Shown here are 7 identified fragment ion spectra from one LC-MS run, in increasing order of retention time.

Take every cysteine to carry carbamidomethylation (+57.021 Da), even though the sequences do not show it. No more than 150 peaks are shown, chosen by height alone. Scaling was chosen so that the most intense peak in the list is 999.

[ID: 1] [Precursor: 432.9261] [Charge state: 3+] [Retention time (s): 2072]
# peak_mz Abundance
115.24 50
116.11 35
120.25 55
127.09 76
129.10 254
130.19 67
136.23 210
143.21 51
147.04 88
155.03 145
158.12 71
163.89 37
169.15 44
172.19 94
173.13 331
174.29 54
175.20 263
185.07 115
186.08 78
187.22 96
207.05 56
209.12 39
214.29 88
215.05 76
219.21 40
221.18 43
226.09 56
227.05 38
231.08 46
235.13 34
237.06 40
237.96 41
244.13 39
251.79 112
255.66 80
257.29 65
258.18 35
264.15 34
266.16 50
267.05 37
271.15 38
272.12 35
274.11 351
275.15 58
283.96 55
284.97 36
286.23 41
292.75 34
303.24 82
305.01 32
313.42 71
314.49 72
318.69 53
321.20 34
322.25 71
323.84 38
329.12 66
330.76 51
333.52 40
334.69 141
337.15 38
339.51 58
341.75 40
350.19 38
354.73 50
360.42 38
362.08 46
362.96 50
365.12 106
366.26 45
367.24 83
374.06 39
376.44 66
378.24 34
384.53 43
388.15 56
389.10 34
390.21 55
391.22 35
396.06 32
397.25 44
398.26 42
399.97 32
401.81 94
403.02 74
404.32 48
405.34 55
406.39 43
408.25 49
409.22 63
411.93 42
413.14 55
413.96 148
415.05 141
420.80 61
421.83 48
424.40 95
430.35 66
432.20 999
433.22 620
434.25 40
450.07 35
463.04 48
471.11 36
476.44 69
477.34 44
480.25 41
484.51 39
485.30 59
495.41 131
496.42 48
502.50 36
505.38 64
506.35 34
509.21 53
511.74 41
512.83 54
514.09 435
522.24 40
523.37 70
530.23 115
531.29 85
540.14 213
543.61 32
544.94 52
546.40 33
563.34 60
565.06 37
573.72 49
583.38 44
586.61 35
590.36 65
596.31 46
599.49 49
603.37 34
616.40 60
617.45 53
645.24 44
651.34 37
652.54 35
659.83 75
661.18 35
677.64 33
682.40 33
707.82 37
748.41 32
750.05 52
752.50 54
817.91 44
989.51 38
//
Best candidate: NGVGPTLKGVVGAK
Confidence: 0.99
Interpreted peaks: y11++ = 514.09, y1-H2O+ = 129.10, b12++ = 540.14, b3++ = 136.23, b2-NH3+ = 155.03, y6+ = 530.23, y1+ = 147.04, y12++ = 563.34, y10++ = 485.30, b11++ = 511.74, y4+ = 374.06, b3+ = 271.15

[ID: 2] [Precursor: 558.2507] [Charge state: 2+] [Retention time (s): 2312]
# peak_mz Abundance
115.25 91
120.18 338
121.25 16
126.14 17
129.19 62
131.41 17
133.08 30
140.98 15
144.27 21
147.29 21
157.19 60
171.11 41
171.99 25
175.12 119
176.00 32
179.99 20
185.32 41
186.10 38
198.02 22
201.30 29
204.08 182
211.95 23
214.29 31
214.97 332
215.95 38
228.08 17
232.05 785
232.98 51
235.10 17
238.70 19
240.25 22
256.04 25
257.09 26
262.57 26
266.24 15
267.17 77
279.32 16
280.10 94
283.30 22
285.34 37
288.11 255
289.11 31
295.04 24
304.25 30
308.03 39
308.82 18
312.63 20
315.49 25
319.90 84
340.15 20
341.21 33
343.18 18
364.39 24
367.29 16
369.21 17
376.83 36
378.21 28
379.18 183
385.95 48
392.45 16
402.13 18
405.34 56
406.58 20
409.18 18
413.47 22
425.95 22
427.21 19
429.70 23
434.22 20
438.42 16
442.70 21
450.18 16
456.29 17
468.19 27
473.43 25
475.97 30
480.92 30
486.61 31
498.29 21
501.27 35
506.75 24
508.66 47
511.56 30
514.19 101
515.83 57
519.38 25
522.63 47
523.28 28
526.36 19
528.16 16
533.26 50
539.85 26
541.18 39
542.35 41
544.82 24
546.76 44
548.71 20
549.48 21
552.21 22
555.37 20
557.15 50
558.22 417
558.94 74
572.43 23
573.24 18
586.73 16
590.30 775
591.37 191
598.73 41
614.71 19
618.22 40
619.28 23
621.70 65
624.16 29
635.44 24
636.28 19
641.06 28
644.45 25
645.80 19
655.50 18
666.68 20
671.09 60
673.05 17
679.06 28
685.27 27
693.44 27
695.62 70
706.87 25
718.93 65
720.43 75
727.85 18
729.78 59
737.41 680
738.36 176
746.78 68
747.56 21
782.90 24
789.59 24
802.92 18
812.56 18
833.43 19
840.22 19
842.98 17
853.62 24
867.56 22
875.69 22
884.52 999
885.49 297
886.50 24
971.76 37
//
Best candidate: ACFFGQTER
Confidence: 0.99
Interpreted peaks: y7+ = 884.52, b2+ = 232.05, y5+ = 590.30, y6+ = 737.41, immonium F = 120.18, y7+ isotope = 885.49, y5+ isotope = 591.37, b3+ = 379.18, a2+ = 204.08, y6+ isotope = 738.36, y1+ = 175.12, y4+ = 533.26, y2+ = 304.25

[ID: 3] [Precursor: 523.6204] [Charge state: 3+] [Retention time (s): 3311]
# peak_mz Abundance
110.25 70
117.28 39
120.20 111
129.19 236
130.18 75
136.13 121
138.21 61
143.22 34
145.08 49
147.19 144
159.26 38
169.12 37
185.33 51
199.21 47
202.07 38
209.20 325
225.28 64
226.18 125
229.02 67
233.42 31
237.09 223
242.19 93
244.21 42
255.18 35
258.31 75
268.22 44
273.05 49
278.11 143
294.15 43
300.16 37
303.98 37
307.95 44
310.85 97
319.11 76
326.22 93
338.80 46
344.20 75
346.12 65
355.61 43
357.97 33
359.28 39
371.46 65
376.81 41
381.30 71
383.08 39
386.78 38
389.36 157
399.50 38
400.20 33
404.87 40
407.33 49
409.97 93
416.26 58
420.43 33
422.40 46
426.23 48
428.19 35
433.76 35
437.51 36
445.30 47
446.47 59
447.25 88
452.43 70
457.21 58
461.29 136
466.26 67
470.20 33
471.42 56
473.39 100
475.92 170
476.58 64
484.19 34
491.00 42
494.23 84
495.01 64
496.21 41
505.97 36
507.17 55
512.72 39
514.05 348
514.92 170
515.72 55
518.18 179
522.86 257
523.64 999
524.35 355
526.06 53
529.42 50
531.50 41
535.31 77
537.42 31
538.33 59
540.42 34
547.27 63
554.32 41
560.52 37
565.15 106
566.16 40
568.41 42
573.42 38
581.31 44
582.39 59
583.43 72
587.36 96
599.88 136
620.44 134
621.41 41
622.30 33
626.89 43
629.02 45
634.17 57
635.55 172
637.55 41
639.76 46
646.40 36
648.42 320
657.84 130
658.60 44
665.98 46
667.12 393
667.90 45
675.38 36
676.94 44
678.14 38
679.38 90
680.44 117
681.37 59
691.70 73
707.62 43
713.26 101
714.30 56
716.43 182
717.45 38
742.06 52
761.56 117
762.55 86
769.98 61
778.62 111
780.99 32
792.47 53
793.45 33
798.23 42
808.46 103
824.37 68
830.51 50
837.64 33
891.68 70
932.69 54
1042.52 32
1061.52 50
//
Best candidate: HVGSIADKIIQEMK
Confidence: 0.99
Interpreted peaks: y12++ = 667.12, a2+ = 209.20, y5+ = 648.42, y1-H2O+ = 129.19, b2+ = 237.09, y13++ = 716.43, y1+ = 147.19, y2+ = 278.11, b9++ = 461.29, y6+ = 761.56, b7+ = 680.44, b8+ = 808.46, y4+ = 535.31, b4+ = 381.30, y9++ = 538.33, b7+ isotope = 681.37, y3+ = 407.33, b3+ = 294.15, b8++ = 404.87, b12++ = 646.40

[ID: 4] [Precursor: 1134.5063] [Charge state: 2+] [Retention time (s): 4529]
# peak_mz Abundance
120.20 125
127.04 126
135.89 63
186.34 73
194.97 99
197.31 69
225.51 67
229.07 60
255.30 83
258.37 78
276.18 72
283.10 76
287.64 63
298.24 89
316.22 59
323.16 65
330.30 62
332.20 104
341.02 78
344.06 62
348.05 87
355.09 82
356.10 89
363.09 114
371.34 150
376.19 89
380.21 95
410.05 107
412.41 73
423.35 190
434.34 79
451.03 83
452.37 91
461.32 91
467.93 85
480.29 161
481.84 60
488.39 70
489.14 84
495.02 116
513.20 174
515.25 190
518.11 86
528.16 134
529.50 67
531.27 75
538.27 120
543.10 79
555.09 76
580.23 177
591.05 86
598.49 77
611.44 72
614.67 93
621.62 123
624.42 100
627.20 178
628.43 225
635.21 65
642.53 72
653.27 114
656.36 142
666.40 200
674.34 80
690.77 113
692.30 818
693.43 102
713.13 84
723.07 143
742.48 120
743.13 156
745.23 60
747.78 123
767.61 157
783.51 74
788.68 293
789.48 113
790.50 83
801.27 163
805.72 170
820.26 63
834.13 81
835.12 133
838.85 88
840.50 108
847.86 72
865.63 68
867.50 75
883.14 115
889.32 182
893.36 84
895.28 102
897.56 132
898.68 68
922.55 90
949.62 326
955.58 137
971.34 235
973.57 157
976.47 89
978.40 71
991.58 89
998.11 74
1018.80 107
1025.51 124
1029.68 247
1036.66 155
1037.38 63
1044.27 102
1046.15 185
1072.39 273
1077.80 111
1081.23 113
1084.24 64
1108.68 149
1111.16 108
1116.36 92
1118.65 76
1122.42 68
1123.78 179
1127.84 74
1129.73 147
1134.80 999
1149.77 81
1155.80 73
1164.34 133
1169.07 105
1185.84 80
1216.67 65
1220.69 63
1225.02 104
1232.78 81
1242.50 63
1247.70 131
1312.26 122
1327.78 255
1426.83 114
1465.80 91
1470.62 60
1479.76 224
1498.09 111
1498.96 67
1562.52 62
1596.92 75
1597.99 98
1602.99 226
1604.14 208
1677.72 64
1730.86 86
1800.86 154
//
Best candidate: IDSYFYGSDLASSGLPDGM[+15.9949]EK
Confidence: 0.99
Interpreted peaks: y6+ = 692.30, y9+ = 949.62, y15+ = 1479.76, y3+ = 423.35, y4+ = 480.29, y10+ = 1036.66, immonium F = 120.20, y6+ isotope = 693.43, b4-H2O+ = 461.32, b3-H2O+ = 298.24, b11+ = 1232.78, a5+ = 598.49, y2+ = 276.18, y12+ = 1220.69, b2+ = 229.07, b3+ = 316.22

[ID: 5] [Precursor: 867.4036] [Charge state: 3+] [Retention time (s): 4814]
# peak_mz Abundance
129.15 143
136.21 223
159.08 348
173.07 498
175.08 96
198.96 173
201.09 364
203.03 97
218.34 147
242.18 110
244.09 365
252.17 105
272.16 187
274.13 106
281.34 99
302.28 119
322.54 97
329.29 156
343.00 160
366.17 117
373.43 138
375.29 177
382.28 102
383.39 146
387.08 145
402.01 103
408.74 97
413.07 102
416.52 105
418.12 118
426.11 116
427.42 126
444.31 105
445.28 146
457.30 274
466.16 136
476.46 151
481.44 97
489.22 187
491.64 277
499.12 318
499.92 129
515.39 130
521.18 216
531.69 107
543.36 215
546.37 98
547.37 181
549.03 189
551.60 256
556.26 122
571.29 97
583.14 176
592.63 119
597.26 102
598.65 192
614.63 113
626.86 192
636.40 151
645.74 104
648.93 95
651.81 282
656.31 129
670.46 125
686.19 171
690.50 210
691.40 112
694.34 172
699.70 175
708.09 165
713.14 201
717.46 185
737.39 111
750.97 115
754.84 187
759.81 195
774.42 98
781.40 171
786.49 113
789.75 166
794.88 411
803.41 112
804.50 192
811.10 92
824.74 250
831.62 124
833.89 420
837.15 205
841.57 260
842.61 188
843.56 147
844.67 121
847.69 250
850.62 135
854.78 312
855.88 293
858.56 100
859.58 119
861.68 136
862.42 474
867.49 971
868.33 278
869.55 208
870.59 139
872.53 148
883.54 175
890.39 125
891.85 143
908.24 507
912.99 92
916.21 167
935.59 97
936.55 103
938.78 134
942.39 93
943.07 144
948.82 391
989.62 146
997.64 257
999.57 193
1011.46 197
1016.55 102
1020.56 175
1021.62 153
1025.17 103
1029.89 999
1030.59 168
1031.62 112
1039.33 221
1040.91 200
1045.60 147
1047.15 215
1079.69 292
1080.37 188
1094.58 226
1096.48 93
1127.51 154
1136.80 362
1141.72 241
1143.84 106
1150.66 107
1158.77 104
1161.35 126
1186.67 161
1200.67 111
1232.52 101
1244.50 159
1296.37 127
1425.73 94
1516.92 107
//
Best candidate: SLQDVYLDELKDSWSANDQM[+15.9949]AR
Confidence: 0.99
Interpreted peaks: y17++ = 1029.89, y8+ = 908.24, a2+ = 173.07, y14++ = 833.89, b2+ = 201.09, y19++ = 1136.80, immonium W = 159.08, y9+ = 1094.58, immonium Y = 136.21, y4+ = 521.18, b5+ = 543.36, y12++ = 713.14, b3+ = 329.29, y5+ = 636.40, prec-H2O+++ = 861.68, b15++ or y8-H2O+ = 890.39, y20++ = 1200.67, b4+ = 444.31, y1+ = 175.08, y11++ = 648.93

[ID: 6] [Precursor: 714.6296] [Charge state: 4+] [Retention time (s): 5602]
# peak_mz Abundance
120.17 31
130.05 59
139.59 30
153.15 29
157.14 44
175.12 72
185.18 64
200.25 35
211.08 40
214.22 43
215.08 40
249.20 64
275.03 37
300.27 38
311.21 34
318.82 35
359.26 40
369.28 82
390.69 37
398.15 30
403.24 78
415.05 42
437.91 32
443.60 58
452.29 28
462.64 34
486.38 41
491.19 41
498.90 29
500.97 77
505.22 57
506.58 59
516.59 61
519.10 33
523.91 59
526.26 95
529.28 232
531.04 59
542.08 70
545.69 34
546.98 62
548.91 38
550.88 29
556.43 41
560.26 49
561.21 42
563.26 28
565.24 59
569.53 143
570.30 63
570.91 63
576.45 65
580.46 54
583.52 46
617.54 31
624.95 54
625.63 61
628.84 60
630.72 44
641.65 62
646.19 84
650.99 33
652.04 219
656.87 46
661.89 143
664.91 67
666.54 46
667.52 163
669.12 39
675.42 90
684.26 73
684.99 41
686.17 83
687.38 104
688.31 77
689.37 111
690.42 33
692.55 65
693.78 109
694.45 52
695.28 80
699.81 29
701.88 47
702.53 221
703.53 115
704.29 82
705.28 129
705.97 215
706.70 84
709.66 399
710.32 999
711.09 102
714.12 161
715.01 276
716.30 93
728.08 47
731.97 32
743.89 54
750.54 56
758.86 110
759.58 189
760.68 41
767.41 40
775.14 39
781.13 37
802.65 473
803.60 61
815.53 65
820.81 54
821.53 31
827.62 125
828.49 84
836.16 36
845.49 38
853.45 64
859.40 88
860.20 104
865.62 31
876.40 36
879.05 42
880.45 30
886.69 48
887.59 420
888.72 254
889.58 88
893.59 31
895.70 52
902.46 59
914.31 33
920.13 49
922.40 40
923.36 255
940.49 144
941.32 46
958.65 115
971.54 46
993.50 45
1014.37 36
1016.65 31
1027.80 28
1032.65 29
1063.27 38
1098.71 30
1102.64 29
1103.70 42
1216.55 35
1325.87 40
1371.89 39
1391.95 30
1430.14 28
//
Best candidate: VPEAVSDEIAAGLSITYGTTLHALRDR
Confidence: 0.99
Interpreted peaks: prec-H2O++++ = 710.32, y14++ = 802.65, y16++ or b18++ = 887.59, y12++ = 702.53, y11++ = 652.04, b9+ = 940.49, b8+ = 827.62, y18++ = 958.65, y13++ = 758.86, y15++ or b17++ = 859.40, b8+ isotope = 828.49, a4+ = 369.28, y1+ = 175.12, b9+ isotope = 941.32, y6+ = 767.41, y7+ = 880.45

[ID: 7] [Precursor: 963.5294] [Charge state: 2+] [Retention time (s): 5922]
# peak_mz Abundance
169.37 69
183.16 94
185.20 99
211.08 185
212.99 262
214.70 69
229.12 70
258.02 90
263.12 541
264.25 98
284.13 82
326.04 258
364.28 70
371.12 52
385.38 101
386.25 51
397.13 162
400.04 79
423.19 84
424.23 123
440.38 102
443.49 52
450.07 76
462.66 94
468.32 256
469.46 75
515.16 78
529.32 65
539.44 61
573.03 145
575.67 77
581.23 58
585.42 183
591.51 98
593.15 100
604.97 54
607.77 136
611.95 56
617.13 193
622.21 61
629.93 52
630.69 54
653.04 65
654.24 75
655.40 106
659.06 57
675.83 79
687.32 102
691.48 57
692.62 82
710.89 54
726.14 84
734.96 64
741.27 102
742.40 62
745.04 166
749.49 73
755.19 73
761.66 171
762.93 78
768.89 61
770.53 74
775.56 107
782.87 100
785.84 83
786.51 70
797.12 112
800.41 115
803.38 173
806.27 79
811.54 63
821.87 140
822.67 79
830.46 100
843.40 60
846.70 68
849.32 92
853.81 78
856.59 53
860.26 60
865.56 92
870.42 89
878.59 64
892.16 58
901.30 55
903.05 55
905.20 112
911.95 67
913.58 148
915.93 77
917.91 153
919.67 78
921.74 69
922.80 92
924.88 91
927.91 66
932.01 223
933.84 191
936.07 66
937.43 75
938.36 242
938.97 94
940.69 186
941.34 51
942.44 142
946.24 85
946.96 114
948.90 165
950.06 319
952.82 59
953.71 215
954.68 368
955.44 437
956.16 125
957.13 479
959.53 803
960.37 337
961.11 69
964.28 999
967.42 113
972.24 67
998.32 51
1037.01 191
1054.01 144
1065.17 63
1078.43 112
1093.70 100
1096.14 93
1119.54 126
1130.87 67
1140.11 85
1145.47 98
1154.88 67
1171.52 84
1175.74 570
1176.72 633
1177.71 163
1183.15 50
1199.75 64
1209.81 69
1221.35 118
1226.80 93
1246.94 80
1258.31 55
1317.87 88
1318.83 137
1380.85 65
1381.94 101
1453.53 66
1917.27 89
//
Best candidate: VLAPLDAAPGGTSRFPLPF
Confidence: 0.99
Interpreted peaks: y11+ = 1175.74, y2+ = 263.12, prec-NH3++ = 955.44, prec-H2O++ = 954.68, b2+ = 212.99, y16++ = 821.87, y10+ = 1078.43, b9-H2O+ = 830.46, a2+ = 185.20, b3+ = 284.13, b15+ = 1453.53, a6+ = 581.23

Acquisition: Derived from Methylorubrum extorquens PA1. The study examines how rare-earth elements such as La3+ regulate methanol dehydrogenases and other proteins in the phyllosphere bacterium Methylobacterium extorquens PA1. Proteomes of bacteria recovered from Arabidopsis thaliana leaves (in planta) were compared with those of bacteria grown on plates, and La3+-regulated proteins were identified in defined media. Recorded for this sample: strain: PA1; material: bacterial cells; setting: in planta (Arabidopsis thaliana phyllosphere). Proteins were digested with trypsin. The fragmentation method was HCD, and the measurements were made on Orbitrap Fusion. Low-resolution MS/MS; allow 0.5 m/z on fragment masses.